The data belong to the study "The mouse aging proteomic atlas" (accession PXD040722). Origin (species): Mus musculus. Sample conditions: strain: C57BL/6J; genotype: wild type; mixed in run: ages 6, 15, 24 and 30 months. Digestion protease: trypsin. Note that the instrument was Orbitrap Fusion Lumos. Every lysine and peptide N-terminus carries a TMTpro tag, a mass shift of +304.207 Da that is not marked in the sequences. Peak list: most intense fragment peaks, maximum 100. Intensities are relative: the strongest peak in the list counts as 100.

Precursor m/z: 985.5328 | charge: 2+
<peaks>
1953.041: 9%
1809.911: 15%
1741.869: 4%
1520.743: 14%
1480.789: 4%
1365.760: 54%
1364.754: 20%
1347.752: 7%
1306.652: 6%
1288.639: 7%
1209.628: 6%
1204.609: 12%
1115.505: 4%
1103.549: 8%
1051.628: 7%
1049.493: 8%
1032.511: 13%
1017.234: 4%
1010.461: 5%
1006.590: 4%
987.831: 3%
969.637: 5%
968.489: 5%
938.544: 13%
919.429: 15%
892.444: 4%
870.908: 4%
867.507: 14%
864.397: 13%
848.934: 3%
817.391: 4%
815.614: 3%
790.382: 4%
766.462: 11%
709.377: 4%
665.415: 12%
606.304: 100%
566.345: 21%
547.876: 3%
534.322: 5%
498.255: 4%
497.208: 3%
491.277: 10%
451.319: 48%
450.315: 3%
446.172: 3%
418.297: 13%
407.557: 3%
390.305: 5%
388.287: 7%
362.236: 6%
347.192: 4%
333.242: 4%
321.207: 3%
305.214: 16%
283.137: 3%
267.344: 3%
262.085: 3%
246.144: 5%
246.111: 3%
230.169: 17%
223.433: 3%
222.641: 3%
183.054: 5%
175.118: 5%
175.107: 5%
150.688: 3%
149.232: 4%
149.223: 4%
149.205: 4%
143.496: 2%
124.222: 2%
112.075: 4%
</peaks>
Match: GEDPSELATTVDK (secure)
Monoisotopic mass: 1969.0501 Da
Precursor mass error: +0.5 ppm
Matched intensity: 48%
Bond coverage: 11 of 12
Taxon: Mus musculus
Precursor neutral mass: 1969.051 Da
Fragment ions: 451.319: y1 | 566.345: y2 | 665.415: y3 | 766.462: y4 | 867.507: y5 | 938.544: y6 | 1051.628: y7 | 1364.754: y10 | 362.236: b1 | 491.277: b2 | 606.304: b3 | 790.382: b5 | 919.429: b6 | 1032.511: b7 | 1103.549: b8 | 498.255: internal-PSELA | 305.214: cleaved tag